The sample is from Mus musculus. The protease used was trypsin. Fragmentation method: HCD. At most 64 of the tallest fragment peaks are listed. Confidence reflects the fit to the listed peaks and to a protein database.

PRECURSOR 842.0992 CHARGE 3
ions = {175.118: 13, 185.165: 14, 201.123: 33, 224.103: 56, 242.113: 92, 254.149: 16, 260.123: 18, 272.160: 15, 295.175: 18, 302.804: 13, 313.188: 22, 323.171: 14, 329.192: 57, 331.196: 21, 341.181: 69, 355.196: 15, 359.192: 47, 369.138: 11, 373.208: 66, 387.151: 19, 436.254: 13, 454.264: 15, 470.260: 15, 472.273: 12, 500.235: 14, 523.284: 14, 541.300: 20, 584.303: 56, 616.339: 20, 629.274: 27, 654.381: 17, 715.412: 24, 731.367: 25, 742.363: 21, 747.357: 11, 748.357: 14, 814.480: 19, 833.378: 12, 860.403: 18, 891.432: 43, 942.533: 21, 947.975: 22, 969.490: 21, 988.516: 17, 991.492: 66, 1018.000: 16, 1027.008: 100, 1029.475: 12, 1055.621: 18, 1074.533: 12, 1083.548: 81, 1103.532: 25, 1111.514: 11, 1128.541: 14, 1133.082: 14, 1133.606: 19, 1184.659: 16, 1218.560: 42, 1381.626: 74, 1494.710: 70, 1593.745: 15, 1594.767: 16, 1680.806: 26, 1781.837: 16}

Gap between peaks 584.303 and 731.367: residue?
The interval measures 147.064 and matches phenylalanine (F), residue mass 147.068.

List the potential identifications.
1. GTTVIASLTSVLYDDKEFPNPEK 0.99

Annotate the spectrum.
[(1027.008, "y18^2"), (242.113, "b3-18"), (1083.548, "y19^2"), (1381.626, "y11"), (1494.710, "y12"), (341.181, "b4-18"), (991.492, "y17^2"), (373.208, "y3"), (584.303, "y5"), (359.192, "b4"), (891.432, "y15^2"), (1218.560, "y10"), (201.123, "internal TV"), (1680.806, "y14"), (731.367, "y6"), (1103.532, "y9"), (947.975, "y16^2"), (331.196, "a4"), (260.123, "b3"), (988.516, "y8"), (254.149, "internal IAS-18"), (1018.000, "y18-18^2"), (1781.837, "y15"), (355.196, "y3-18"), (272.160, "internal IAS"), (454.264, "b5-18"), (1133.082, "y20^2"), (1074.533, "y19-18^2"), (472.273, "b5")]

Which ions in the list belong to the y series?
y3, y5, y6, y8, y9, y10, y11, y12, y14, y15, y16, y17, y18, y19 and y20.